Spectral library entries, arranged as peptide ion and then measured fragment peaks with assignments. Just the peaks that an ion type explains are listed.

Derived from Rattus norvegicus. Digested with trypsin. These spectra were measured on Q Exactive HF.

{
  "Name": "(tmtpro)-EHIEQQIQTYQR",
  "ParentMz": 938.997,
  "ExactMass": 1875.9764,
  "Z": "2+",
  "peakList": [[110.071,14,"immonium H"],[175.119,59,"y(1)"],[286.151,16,"y(2)-NH3"],[303.177,12,"y(2)"],[305.214,41,"intact tag"],[406.262,16,"a(1)"],[434.257,70,"b(1)"],[471.254,10,"internal-QIQT"],[543.321,19,"a(2)"],[571.315,64,"b(2)"],[655.854,11,"b(8)++"],[656.404,14,"a(3)"],[684.400,32,"b(3)"],[695.346,24,"y(5)"],[722.376,11,"y(11)++"],[808.431,16,"y(6)"],[813.442,34,"b(4)"],[936.490,27,"y(7)"],[941.501,18,"b(5)"],[1064.548,62,"y(8)"],[1069.559,65,"b(6)"],[1182.644,30,"b(7)"],[1193.590,94,"y(9)"],[1306.676,62,"y(10)"],[1310.702,14,"b(8)"],[1393.737,18,"b(9)-H2O"],[1443.734,100,"y(11)"]]
}
Posterior probability: 99%

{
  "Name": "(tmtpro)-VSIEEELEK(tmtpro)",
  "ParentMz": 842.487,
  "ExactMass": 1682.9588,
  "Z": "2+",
  "peakList": [[305.214,52,"intact tag"],[376.288,43,"a(1)"],[404.283,100,"b(1)"],[451.320,84,"y(1)"],[473.304,7,"b(2)-H2O"],[491.315,51,"b(2)"],[576.404,15,"a(3)"],[580.362,46,"y(2)"],[586.388,11,"b(3)-H2O"],[604.399,35,"b(3)"],[693.447,50,"y(3)"],[705.447,6,"a(4)"],[733.442,57,"b(4)"],[804.477,8,"y(4)-H2O"],[822.489,36,"y(4)"],[862.484,51,"b(5)"],[951.532,18,"y(5)"],[963.532,6,"a(6)"],[964.536,7,"a(6) isotope"],[991.527,43,"b(6)"],[1062.565,9,"y(6)-H2O"],[1076.618,7,"a(7)"],[1080.575,50,"y(6)"],[1104.611,59,"b(7)"],[1193.658,20,"y(7)"],[1205.660,6,"a(8)"],[1233.654,70,"b(8)"],[1262.681,9,"y(8)-H2O"],[1280.691,82,"y(8)"]]
}
Posterior probability: 99%

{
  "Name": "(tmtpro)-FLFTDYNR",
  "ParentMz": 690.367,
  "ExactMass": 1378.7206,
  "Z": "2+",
  "peakList": [[112.087,5,"immonium R-NH3"],[120.081,20,"immonium F"],[136.076,26,"immonium Y"],[158.092,8,"y(1)-NH3"],[175.119,41,"y(1)"],[272.135,13,"y(2)-NH3"],[289.162,6,"y(2)"],[305.214,13,"intact tag"],[424.288,9,"a(1)"],[435.199,11,"y(3)-NH3"],[452.225,100,"y(3)"],[452.282,25,"b(1)"],[477.235,3,"internal-LFTD"],[550.225,5,"y(4)-NH3"],[565.367,26,"b(2)"],[567.252,7,"y(4)"],[668.298,7,"y(5)"],[681.855,3,"prec-NH3++"],[684.441,3,"a(3)"],[712.435,17,"b(3)"],[798.338,3,"y(6)-NH3"],[813.484,6,"b(4)"],[815.368,14,"y(6)"],[911.425,3,"y(7)-NH3"],[928.445,15,"y(7)"],[928.507,41,"b(5)"],[1091.574,4,"b(6)"]]
}
Posterior probability: 99%

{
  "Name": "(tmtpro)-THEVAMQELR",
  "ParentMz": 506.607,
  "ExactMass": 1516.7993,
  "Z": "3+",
  "peakList": [[110.071,74,"immonium H"],[112.087,2,"immonium R-NH3"],[158.092,6,"y(1)-NH3"],[175.119,22,"y(1)"],[201.123,6,"internal-EV-CO"],[229.118,2,"internal-EV"],[239.114,3,"internal-HE-CO"],[249.098,2,"internal-HE-H2O"],[258.108,5,"internal-QE"],[260.106,4,"internal-MQ"],[267.109,3,"internal-HE"],[271.176,6,"y(2)-NH3"],[288.203,26,"y(2)"],[305.214,6,"intact tag"],[327.680,2,"b(3)-H2O++"],[331.144,4,"internal-AMQ"],[378.267,5,"a(1)"],[389.149,5,"internal-MQE"],[406.262,53,"b(1)"],[417.245,6,"y(3)"],[460.185,5,"internal-AMQE"],[515.326,80,"a(2)"],[525.310,12,"b(2)-H2O"],[527.293,2,"y(4)-H2O"],[528.277,6,"y(4)-NH3"],[543.321,100,"b(2)"],[545.304,20,"y(4)"],[644.368,24,"a(3)"],[659.317,2,"y(5)-NH3"],[672.363,97,"b(3)"],[676.344,38,"y(5)"],[730.355,5,"y(6)-NH3"],[743.437,10,"a(4)"],[747.381,96,"y(6)"],[771.432,19,"b(4)"],[842.469,16,"b(5)"],[846.449,53,"y(7)"],[957.480,5,"y(8)-H2O"],[973.507,2,"b(6)"],[975.492,28,"y(8)"],[1112.553,8,"y(9)"]]
}
Posterior probability: 99%

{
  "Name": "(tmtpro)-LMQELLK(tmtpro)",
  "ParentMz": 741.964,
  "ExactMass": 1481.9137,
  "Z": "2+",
  "peakList": [[305.214,14,"intact tag"],[389.149,3,"internal-MQE"],[390.304,11,"a(1)"],[418.299,28,"b(1)"],[451.320,32,"y(1)"],[502.232,2,"internal-MQEL"],[549.339,15,"b(2)"],[564.404,17,"y(2)"],[649.403,4,"a(3)"],[677.398,13,"b(3)"],[677.488,13,"y(3)"],[732.959,2,"prec-H2O++"],[778.445,5,"a(4)"],[806.440,34,"b(4)"],[806.530,10,"y(4)"],[891.529,5,"a(5)"],[917.564,3,"y(5)-NH3"],[919.524,32,"b(5)"],[934.589,10,"y(5)"],[1004.617,2,"a(6)"],[1032.609,23,"b(6)"],[1065.630,18,"y(6)"],[1482.921,100,"prec"]]
}
Posterior probability: 99%

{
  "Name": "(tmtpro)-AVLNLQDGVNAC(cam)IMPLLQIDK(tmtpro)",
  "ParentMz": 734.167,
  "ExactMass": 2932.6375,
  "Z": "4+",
  "peakList": [[183.149,15,"internal-PL-CO"],[211.144,17,"internal-PL"],[228.134,8,"internal-LN"],[242.150,12,"internal-LQ"],[244.093,11,"internal-QD"],[305.214,10,"intact tag"],[324.228,8,"internal-PLL"],[346.118,8,"internal-NAC(cam)"],[348.257,10,"a(1)"],[376.252,14,"b(1)"],[451.320,52,"y(1)"],[452.286,10,"internal-PLLQ"],[475.320,40,"b(2)"],[565.859,6,"y(7)++"],[566.347,75,"y(2)"],[588.404,40,"b(3)"],[679.432,49,"y(3)"],[702.447,100,"b(4)"],[789.479,11,"y(4)-H2O"],[790.463,11,"y(4)-NH3"],[807.490,29,"y(4)"],[815.531,50,"b(5)"],[920.574,12,"y(5)"],[943.590,22,"b(6)"],[1058.617,18,"b(7)"],[1098.614,8,"b(8)-NH3"],[1115.639,27,"b(8)"],[1130.711,32,"y(7)"],[1214.707,14,"b(9)"],[1261.754,9,"y(8)"],[1399.788,45,"b(11)"]]
}
Posterior probability: 99%